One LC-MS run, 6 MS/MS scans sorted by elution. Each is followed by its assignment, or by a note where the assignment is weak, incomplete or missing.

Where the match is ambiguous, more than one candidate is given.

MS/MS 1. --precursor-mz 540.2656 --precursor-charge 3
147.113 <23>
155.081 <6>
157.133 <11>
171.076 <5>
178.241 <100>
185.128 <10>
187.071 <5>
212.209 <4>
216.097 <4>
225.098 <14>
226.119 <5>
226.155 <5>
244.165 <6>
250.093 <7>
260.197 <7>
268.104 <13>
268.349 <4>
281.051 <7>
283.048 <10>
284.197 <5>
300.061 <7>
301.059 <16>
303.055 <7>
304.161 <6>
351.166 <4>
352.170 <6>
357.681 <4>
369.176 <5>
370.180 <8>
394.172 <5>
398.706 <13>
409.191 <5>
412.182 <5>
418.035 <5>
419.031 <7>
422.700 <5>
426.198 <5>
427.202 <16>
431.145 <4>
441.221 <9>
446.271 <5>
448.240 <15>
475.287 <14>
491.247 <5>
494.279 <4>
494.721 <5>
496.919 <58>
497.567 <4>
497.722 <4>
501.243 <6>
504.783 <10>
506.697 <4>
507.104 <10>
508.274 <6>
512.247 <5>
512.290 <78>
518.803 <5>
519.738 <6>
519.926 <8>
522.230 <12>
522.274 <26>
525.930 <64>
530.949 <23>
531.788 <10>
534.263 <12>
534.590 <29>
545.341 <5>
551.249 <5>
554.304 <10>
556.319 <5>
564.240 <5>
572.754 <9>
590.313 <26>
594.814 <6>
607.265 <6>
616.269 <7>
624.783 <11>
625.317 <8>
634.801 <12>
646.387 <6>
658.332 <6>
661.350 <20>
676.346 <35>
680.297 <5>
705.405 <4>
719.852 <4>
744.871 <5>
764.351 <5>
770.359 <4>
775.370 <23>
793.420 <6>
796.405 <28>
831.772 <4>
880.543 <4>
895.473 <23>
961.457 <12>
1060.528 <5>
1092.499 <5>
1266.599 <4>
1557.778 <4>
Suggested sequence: [+43.0058]-SHYKVGENADSQIK (prob. 0.75); something else (prob. 0.25)
Peak identities: 496.919: y13 3+ | 676.346: y12 2+ | 534.590: precursor-NH3 3+ | 590.313: y5 | 147.113: y1 | 661.350: y6 | 475.287: y4 | 268.104: b2 | 534.263: precursor-H2O 3+ | 961.457: y9 | 572.754: b10 2+ | 250.093: b2-H2O | 616.269: b11 2+ | 260.197: y2 | 607.265: b11-H2O 2+ | 594.814: y11 2+ | 658.332: b5 | 680.297: b12 2+ | 564.240: b10-NH3 2+ | 422.700: b7 2+ | 1060.528: y10 | 744.871: y13 2+

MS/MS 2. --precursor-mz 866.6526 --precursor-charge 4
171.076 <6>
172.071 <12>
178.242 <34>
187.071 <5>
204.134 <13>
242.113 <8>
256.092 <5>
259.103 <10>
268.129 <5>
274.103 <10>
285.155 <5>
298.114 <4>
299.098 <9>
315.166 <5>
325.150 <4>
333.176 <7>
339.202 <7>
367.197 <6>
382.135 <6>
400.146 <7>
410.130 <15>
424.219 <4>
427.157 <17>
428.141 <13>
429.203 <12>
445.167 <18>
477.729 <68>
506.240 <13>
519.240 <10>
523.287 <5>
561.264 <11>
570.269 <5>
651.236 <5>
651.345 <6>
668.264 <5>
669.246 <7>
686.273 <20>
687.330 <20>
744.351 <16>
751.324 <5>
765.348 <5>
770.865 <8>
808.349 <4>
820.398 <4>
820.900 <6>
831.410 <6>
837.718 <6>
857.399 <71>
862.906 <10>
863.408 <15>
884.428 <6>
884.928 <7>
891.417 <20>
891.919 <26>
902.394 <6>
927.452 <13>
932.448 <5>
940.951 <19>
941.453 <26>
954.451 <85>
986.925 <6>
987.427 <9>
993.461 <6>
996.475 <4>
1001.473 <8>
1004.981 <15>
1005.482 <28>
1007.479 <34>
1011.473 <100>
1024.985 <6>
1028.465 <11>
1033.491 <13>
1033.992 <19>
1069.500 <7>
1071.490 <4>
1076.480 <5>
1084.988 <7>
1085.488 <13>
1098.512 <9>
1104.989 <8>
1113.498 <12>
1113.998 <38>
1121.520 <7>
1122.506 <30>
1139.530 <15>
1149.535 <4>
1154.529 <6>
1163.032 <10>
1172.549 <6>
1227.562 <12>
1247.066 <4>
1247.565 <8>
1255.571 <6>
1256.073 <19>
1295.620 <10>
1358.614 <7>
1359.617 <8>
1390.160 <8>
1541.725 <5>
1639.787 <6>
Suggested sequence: GNSGEP[+15.9949]GAP[+15.9949]GSKGDTGAKGEP[+15.9949]GP[+15.9949]VGVQGPP[+15.9949]GPAGEEGK (prob. 0.70); something else (prob. 0.30)
Peak identities: 1011.473: y11 | 954.451: y10 | 857.399: y9 | 477.729: y10 2+ | 1122.506: y12-NH3 | 686.273: b8 | 687.330: y7 | 445.167: b5 | 427.157: b5-H2O | 744.351: y8 | 1139.530: y12 | 428.141: b5-NH3 | 1085.488: b24 2+ iso1 | 506.240: y11 2+ | 204.134: y2 | 172.071: b2 | 429.203: y9 2+ | 1113.498: b25 2+ | 561.264: y12-H2O 2+ | 274.103: SGE internal | 1163.032: b26 2+ | 1295.620: y14 | 519.240: y5 | 259.103: b3 | 299.098: b4-NH3 | 1247.565: b28-NH3 2+ iso1 | 1104.989: b25-NH3 2+ | 242.113: P[+15.9949]GA internal | 1084.988: b24 2+ | 333.176: y3 | 669.246: b8-NH3 | 1121.520: y12-H2O | 1154.529: b26-NH3 2+ | 171.076: P[+15.9949]G internal | 1255.571: b28 2+ | 993.461: y11-H2O | 187.071: GE internal | 315.166: y3-H2O | 268.129: GPP[+15.9949] internal | 285.155: GVQ internal | 256.092: SGE-H2O internal | 1076.480: b24-NH3 2+ | 668.264: b8-H2O | 570.269: y12 2+ | 1247.066: b28-NH3 2+ | 325.150: GPP[+15.9949]G internal | 298.114: b4-H2O

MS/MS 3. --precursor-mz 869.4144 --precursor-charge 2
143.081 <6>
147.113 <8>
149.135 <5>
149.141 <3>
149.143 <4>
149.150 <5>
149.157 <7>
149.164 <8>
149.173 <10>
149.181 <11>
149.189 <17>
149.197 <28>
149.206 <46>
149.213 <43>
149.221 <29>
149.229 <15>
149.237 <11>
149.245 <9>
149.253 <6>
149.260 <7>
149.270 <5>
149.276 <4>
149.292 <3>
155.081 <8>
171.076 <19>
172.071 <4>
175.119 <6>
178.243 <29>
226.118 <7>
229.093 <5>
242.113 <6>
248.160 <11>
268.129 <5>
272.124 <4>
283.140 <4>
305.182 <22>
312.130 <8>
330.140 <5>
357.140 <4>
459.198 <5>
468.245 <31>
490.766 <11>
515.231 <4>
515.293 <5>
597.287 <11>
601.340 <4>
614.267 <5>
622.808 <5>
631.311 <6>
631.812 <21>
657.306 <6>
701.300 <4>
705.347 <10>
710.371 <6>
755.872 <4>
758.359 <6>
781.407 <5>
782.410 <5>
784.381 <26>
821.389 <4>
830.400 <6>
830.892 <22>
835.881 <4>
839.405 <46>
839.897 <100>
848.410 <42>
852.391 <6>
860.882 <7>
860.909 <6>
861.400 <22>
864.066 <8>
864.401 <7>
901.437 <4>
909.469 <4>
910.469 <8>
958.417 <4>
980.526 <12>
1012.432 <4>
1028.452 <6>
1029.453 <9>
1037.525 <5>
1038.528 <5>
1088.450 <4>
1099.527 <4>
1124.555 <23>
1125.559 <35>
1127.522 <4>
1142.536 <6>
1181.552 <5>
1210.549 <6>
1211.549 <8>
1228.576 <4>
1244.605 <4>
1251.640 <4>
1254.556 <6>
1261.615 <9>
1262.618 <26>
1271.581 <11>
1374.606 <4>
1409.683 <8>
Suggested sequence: [+43.0058]-QGTFHSQQALEYGTK (prob. 0.90)
Chemical formula: C75H112N22O26
Calculated monoisotopic mass: 1736.8118 Da
Share of listed intensity explained: 17%
Source protein: Succinate--CoA ligase [ADP/GDP-forming] subunit alpha, mitochondrial (SUCLG1, P53597)
Protein's organism: Homo sapiens
Residues whose order the peaks leave open: none
Peak identities: 468.245: y4 | 1124.555: y10 | 305.182: y3 | 597.287: y5 | 248.160: y2 | 1261.615: y11 | 312.130: b3-H2O | 147.113: y1 | 631.311: y11 2+ | 710.371: y6 | 1028.452: b9 | 782.410: y7 iso1 | 781.407: y7 | 330.140: b3 | 1038.528: y9 iso1 | 614.267: b5 | 229.093: b2 | 1037.525: y9 | 459.198: b4-H2O | 172.071: b1 | 909.469: y8 | 701.300: b6

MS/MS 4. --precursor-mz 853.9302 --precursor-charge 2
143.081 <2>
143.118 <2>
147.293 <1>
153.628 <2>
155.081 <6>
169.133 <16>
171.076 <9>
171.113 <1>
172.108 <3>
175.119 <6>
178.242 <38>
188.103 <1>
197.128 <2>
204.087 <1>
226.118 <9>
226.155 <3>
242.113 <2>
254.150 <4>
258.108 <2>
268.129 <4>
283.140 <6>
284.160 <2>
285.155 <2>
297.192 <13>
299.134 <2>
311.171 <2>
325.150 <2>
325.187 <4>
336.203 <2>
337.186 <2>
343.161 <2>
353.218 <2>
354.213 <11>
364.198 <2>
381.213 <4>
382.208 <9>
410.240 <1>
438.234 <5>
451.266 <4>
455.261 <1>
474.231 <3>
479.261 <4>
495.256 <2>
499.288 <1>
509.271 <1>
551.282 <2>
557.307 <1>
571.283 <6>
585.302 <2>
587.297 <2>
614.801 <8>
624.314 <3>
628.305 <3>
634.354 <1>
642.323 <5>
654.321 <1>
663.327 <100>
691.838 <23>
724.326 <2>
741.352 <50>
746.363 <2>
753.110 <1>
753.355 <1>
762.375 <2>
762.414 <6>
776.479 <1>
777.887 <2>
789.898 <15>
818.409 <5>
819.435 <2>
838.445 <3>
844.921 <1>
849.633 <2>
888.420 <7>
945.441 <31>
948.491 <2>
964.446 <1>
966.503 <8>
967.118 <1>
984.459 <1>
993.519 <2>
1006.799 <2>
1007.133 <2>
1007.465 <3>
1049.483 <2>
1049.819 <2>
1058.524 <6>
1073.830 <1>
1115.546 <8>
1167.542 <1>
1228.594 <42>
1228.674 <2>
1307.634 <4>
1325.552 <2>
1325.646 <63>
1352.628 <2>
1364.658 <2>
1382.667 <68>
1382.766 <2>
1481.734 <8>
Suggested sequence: AGPVGPP[+15.9949]GLGFP[+15.9949]GPP[+15.9949]GER (prob. 0.75); something else (prob. 0.25)
Peak identities: 663.327: y13 2+ | 1382.667: y14 | 1325.646: y13 | 741.352: y7 | 1228.594: y12 | 945.441: y9 | 691.838: y14 2+ | 169.133: PV-CO internal | 789.898: y16 2+ | 297.192: a4 | 354.213: a5 | 226.118: b3 | 171.076: P[+15.9949]G internal | 382.208: b5 | 614.801: y12 2+ | 1481.734: y15 | 1115.546: y11 | 966.503: b11 | 888.420: y8 | 1058.524: y10 | 762.414: b9 | 155.081: GP internal | 571.283: y5 | 175.119: y1 | 818.409: y17 2+ | 438.234: PP[+15.9949]GLG internal | 268.129: GPP[+15.9949] internal | 479.261: b6 | 381.213: PP[+15.9949]GL internal | 325.187: b4 | 451.266: a6 | 1307.634: y13-H2O | 254.150: GPV internal | 628.305: y6 | 474.231: y4 | 325.150: GPP[+15.9949]G internal | 143.118: GL-CO internal | 948.491: b11-H2O | 585.302: PP[+15.9949]GLGF internal | 197.128: PV internal | 364.198: b5-H2O | 819.435: b10 | 143.081: P[+15.9949]G-CO internal | 284.160: P[+15.9949]GL internal | 1364.658: y14-H2O | 311.171: GPVG internal | 724.326: y7-NH3 | 171.113: GL internal | 654.321: y13-H2O 2+ | 844.921: precursor-H2O 2+

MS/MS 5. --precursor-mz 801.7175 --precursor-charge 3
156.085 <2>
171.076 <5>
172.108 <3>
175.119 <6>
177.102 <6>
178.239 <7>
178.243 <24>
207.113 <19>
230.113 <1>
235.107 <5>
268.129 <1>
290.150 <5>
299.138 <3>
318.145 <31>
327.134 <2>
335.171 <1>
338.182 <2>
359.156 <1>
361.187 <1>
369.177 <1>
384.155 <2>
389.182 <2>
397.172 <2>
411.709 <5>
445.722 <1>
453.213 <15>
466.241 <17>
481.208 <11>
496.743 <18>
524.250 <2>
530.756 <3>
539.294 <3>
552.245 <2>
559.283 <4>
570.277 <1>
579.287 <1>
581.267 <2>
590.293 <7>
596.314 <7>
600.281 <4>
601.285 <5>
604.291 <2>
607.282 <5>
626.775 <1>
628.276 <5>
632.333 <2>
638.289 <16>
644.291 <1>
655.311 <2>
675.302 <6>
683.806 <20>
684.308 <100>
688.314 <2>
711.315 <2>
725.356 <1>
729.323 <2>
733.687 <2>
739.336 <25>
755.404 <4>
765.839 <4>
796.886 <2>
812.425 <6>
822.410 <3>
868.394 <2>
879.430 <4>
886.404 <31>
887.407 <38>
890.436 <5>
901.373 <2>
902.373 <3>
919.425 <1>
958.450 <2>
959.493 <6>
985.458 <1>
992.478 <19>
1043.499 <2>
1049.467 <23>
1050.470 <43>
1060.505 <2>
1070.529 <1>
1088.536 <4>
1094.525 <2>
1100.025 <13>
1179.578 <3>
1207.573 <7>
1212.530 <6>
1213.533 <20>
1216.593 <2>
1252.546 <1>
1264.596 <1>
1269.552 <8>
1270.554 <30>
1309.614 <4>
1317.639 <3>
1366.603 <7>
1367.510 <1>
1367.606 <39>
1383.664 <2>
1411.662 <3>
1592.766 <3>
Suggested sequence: GFP[+15.9949]GLEGHP[+15.9949]GLP[+15.9949]GFP[+15.9949]GPEGPP[+15.9949]GPR (prob. 0.65); something else (prob. 0.35)
Peak identities: 318.145: b3 | 992.478: y10 | 496.743: y10 2+ | 1100.025: y22 2+ | 1207.573: b12 | 596.314: y6 | 175.119: y1 | 177.102: a2 | 290.150: a3 | 411.709: y8 2+ | 1309.614: y13 | 879.430: y9 | 1592.766: y16 | 1411.662: b14 | 822.410: y8 | 1179.578: a12 | 539.294: y5 | 604.291: b12 2+ | 1383.664: a14 | 655.311: y13 2+ | 733.687: y22 3+ | 1094.525: b11 | 1043.499: y21 2+ | 796.886: y16 2+ | 958.450: y19 2+ | 570.277: y11 2+ | 579.287: y6-NH3 | 725.356: y7 | 1264.596: b13

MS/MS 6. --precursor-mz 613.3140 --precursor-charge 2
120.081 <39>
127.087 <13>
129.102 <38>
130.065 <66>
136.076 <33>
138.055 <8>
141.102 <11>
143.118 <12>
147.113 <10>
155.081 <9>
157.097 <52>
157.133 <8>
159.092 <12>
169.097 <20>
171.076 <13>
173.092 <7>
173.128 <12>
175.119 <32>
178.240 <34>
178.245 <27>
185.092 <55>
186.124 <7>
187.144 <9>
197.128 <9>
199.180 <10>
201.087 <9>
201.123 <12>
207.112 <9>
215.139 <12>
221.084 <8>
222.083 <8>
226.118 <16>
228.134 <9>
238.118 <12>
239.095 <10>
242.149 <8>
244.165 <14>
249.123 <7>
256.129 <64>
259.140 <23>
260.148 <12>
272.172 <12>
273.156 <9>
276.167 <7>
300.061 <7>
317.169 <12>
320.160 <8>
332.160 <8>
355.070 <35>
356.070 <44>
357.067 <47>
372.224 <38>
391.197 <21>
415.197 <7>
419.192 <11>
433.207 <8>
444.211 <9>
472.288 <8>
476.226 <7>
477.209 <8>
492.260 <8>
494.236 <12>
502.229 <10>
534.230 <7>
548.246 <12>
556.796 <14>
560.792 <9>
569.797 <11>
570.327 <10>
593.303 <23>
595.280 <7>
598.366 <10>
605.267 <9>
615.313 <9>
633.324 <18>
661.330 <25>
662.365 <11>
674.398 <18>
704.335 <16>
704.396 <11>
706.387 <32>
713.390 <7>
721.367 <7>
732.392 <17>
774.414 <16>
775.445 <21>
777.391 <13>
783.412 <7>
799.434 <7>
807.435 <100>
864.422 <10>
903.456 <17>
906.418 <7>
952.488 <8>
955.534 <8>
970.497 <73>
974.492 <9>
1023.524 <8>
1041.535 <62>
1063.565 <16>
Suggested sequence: SPAYTLVW[+31.9898]TR (prob. 0.90)
Chemical formula: C56H84N14O17
Calculated monoisotopic mass: 1224.6139 Da
Share of listed intensity explained: 46%
Source protein: Basement membrane-specific heparan sulfate proteoglycan core protein (HSPG2, P98160)
Protein's organism: Homo sapiens
Residues whose order the peaks leave open: none
Peak identities: 807.435: y6 | 970.497: y7 | 256.129: b3 | 1041.535: y8 | 185.092: b2 | 157.097: a2 | 136.076: imm(Y) | 175.119: y1 | 706.387: y5 | 593.303: y4 | 259.140: y2-NH3 | 391.197: a4 | 169.097: PA internal | 633.324: b6 | 732.392: b7 | 215.139: TL internal | 238.118: b3-H2O | 159.092: imm(W) | 494.236: y3 | 569.797: y9 2+ | 419.192: b4 | 704.396: a7 | 141.102: PA-CO internal | 502.229: b5-H2O | 197.128: TL-H2O internal | 187.144: TL-CO internal | 615.313: b6-H2O | 228.134: a3 | 560.792: y9-H2O 2+ | 332.160: PAY internal | 433.207: PAYT internal | 477.209: y3-NH3 | 1023.524: y8-H2O | 952.488: y7-H2O | 276.167: y2 | 476.226: y3-H2O

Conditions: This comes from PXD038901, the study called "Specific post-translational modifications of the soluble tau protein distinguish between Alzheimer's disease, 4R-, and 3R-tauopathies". The sample was prepared from Homo sapiens. The study asks whether post-translational modifications of soluble and aggregated tau distinguish Alzheimer's disease, 4R-tauopathies and 3R-tauopathies. Post mortem cortex from Alzheimer's disease, corticobasal degeneration, Pick's disease, frontotemporal lobar degeneration and non-demented control donors was split into sarkosyl-soluble and sarkosyl-insoluble fractions. These were analysed by untargeted and targeted LC-MS/MS. Sample conditions: material: post mortem brain cortex. The peptides result from digestion with trypsin. The instrument was Orbitrap Fusion Lumos, and the fragmentation method was HCD.